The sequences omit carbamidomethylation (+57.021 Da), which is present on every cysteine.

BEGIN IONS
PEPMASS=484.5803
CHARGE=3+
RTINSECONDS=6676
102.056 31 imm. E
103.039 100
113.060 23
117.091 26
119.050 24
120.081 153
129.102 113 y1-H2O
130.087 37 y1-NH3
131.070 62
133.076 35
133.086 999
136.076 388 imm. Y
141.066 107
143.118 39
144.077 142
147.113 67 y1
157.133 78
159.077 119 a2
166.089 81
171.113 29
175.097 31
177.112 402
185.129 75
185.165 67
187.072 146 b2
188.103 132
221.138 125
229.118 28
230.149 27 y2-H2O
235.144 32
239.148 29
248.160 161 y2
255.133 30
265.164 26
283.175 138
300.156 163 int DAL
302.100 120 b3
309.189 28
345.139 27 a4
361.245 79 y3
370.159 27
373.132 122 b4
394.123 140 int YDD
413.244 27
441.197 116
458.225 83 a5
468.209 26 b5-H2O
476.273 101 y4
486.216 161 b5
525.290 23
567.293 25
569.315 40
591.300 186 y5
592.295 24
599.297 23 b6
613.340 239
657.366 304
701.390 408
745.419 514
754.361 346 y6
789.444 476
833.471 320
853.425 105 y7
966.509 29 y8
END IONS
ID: GEDALIVYDDLTK - very high, 99%
Monoisotopic mass: 1450.7191 Da | Backbone bonds with an ion: 11 of 12 | Order not fixed by the main ion series: G1-E2

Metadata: Cleavage enzyme: trypsin. The instrument in this experiment was Q Exactive HF; ions were fragmented by HCD.